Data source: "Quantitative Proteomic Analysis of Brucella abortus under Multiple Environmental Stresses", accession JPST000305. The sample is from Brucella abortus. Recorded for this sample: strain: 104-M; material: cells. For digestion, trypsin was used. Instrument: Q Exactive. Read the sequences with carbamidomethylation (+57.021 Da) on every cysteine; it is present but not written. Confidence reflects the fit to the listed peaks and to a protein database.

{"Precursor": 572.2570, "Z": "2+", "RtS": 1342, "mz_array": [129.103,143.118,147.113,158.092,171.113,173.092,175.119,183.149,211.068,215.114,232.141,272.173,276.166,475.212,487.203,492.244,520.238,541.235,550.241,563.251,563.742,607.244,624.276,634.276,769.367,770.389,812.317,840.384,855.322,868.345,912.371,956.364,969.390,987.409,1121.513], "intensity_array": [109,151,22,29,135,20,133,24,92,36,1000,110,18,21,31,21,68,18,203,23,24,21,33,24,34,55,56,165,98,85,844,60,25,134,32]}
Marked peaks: 175.119 (y1), 232.141 (y2), 624.276 (y5), 487.203 (y8²⁺), 171.113 (b2), 520.238 (b5), 634.276 (b6), 912.371 (b8), 969.390 (b9), 158.092 (y1-NH3), 215.114 (y2-NH3), 607.244 (y5-NH3), 855.322 (y7-NH3), 956.364 (y8-NH3), 143.118 (a2), 492.244 (a5), 563.251 (precursor-H2O²⁺), 563.742 (precursor-NH3²⁺)
What it could be: {"AVTPENYDGR, carrying a sodium ion in place of a proton (+21.982 Da) at an undetermined site": "highly likely, 90%"}
Organism: Brucella abortus; Measured neutral mass: 1142.499 Da